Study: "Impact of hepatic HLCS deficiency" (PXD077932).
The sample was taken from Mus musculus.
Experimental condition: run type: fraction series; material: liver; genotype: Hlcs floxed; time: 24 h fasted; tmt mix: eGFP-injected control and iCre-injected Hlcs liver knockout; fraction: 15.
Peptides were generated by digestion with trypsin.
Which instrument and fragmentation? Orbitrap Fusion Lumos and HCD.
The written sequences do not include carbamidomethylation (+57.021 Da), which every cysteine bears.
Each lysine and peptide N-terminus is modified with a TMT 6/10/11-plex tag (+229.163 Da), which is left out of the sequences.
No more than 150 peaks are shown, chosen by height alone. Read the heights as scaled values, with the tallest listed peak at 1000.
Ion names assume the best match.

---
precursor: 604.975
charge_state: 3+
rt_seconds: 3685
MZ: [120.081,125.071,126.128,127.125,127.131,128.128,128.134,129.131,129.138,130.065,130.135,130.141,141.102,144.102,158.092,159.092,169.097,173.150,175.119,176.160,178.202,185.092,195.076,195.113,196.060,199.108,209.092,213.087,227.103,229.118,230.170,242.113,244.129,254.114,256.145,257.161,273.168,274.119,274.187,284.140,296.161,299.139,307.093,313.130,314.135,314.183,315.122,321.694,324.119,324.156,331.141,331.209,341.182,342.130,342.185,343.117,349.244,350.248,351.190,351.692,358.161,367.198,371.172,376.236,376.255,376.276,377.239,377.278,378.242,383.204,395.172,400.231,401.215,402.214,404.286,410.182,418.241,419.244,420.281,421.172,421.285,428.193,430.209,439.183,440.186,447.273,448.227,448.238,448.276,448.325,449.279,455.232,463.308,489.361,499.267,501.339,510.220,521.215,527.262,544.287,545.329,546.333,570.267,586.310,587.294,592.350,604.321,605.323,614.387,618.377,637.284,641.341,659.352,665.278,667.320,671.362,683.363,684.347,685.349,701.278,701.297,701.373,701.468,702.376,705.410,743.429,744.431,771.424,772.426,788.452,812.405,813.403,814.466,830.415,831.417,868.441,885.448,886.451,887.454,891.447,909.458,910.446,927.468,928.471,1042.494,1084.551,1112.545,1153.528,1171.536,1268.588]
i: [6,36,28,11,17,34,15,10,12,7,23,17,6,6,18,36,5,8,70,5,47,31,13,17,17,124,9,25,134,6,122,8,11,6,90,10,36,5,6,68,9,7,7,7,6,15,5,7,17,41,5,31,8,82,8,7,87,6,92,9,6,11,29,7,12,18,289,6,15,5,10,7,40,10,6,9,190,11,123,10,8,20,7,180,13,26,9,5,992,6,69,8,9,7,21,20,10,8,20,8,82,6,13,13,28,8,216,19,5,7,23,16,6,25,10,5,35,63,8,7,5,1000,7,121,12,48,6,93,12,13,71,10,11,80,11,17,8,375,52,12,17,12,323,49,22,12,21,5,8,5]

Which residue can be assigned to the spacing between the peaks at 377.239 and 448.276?
The observed gap, 71.037, agrees with the residue mass of alanine (A), 71.037.

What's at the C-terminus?
Residue: arginine (R).

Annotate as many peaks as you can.
175.119,y1
274.187,y2
331.209,y3
418.241,y4
701.373,y6
351.190,y6(2+)
830.415,y7
927.468,y8
1042.494,y9
1171.536,y10
1268.588,y11
377.239,b1
448.276,b2
545.329,b3
771.424,b5
886.451,b6
1112.545,b8
158.092,y1-NH3
257.161,y2-NH3
314.183,y3-NH3
400.231,y4-H2O
401.215,y4-NH3
586.310,y5-H2O
587.294,y5-NH3
683.363,y6-H2O
684.347,y6-NH3
342.185,y6-H2O(2+)
812.405,y7-H2O
909.458,y8-H2O
910.446,y8-NH3
455.232,y8-H2O(2+)
1153.528,y10-H2O
868.441,b6-H2O
349.244,a1
420.281,a2
743.429,a5
1084.551,a8
141.102,int(AP-CO)
169.097,int(AP)
185.092,int(DP-CO)
195.113,int(PP)
199.108,int(PE-CO)
209.092,int(PE-H2O)
213.087,int(DP)
227.103,int(PE)
244.129,int(SGV)
256.145,int(PW-CO)
274.119,int(WS)
284.140,int(PW)
313.130,int(WSG-H2O)
324.119,int(PED-H2O)
324.156,int(PPE)
331.141,int(WSG)
342.130,int(PED)
371.172,int(PWS)
428.193,int(PWSG)
430.209,int(WSGV)
439.183,int(PPED)
527.262,int(PWSGV)
665.278,int(PPEDPE)
120.081,Imm-F
159.092,Imm-W
230.170,whole tag
126.128,tag reporter
127.125,tag reporter
127.131,tag reporter
128.128,tag reporter
128.134,tag reporter
129.131,tag reporter
129.138,tag reporter
130.135,tag reporter
130.141,tag reporter
350.248,a1 iso1
351.692,y6(2+) iso1
378.242,b1 iso1
402.214,y4-NH3 iso1
419.244,y4 iso1
421.285,a2 iso1
440.186,int(PPED) iso1
449.279,b2 iso1
546.333,b3 iso1
685.349,y6-NH3 iso1
702.376,y6 iso1
744.431,a5 iso1
772.426,b5 iso1
813.403,y7-H2O iso1
831.417,y7 iso1
887.454,b6 iso1
928.471,y8 iso1

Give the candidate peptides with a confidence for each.
FAPPEDPEPWSGVR, probability 99%

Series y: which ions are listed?
y1, y2, y3, y4, y6, y7, y8, y9, y10 and y11.

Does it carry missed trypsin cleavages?
None were missed.

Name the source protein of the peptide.
Pyrethroid hydrolase Ces2a (Ces2a, Q8QZR3), residues 73 to 86.